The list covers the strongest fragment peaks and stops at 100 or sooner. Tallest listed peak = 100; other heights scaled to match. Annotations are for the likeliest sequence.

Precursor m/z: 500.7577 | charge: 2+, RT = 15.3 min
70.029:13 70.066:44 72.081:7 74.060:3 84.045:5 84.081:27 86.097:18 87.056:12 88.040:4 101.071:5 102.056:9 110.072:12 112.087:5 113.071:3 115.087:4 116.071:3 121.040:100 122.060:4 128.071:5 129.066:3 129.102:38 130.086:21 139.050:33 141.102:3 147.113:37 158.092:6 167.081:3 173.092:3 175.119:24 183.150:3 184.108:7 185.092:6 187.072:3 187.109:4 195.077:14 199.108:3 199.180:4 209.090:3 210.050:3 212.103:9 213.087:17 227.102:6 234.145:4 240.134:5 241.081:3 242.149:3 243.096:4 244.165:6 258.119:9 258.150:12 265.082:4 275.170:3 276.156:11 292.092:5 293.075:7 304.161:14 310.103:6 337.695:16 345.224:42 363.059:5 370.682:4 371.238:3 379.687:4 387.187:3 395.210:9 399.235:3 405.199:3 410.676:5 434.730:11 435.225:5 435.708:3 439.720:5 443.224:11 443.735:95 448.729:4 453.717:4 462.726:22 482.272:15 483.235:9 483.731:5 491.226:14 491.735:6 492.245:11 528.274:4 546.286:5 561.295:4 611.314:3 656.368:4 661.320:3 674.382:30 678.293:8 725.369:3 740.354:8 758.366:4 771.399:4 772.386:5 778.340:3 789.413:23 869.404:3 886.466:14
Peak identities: 147.113 [y1 +K], 276.156 [y2 +E], 405.199 [y3 +E], 561.295 [y4 +R], 674.382 [y5 +L], 337.695 [y5++], 789.413 [y6 +D], 395.210 [y6++], 886.466 [y7 +P], 443.735 [y7++], 212.103 [b2 +NP], 129.102 [y1-H2O], 130.086 [y1-NH3], 387.187 [y3-H2O], 656.368 [y5-H2O], 771.399 [y6-H2O], 772.386 [y6-NH3], 434.730 [y7-H2O++], 435.225 [y7-NH3++], 195.077 [b2-NH3], 310.103 [b3-NH3], 87.056 [a1], 184.108 [a2], 492.245 [prec-NH3++], 399.235 [LRE internal], 482.272 [PDLR internal], 611.314 [PDLRE internal], 740.354 [PDLREE internal], 70.066 [imm(P)], 84.045 [imm(E-H2O)], 84.081 [imm(K-NH3)], 86.097 [imm(L/I)], 88.040 [imm(D)], 102.056 [imm(E)], 112.087 [imm(R-NH3)]
Plausible peptides:
  NPDLREEK - high
Chemical formula: C41H69N13O16
Monoisotopic mass: 999.4985 Da
Mass error: +2.3 ppm
Bond coverage: 7 of 7
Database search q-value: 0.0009
Precursor neutral mass: 999.501 Da

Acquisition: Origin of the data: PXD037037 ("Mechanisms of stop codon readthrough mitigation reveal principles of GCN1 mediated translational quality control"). The study's record names Caenorhabditis elegans and Homo sapiens. Cleavage enzyme: trypsin. These are HCD spectra acquired on Q Exactive HF.